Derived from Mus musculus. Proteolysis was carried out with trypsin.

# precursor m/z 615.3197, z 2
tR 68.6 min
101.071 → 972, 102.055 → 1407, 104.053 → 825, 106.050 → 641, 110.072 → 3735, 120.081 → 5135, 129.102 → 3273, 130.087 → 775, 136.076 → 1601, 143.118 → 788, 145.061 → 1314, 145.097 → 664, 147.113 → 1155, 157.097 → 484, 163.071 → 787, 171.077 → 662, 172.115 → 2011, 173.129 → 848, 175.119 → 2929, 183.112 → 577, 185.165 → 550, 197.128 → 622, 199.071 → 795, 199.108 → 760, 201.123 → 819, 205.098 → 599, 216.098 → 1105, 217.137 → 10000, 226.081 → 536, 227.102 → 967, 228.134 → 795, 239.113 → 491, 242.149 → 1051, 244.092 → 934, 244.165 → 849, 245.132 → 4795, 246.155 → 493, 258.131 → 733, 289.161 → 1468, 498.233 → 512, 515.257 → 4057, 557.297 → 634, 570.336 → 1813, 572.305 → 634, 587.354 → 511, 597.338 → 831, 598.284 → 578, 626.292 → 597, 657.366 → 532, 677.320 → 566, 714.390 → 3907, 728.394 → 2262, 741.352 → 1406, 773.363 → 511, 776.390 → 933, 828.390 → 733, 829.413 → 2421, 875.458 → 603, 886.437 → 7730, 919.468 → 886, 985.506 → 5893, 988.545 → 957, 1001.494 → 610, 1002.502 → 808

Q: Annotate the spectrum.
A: y1 +R = 175.119; y2 +A = 246.155; y5 +PNL = 570.336; y6 +S = 657.366; y7 +G = 714.390; y8 +N[+0.9840] = 829.413; y9 +G = 886.437; y10 +V = 985.506; b2 +MI = 245.132; b5-H2O = 498.233; a2 = 217.137; internal-VG-CO = 129.102; internal-GS = 145.061; internal-VG = 157.097; internal-NL = 228.134; imm(M) = 104.053

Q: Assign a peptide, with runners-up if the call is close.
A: MIVGN[+0.9840]GSPNLAR
Confidence in the match: 0.99
Other possibilities: none in contention

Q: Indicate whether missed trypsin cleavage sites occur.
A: None present.

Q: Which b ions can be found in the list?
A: b2.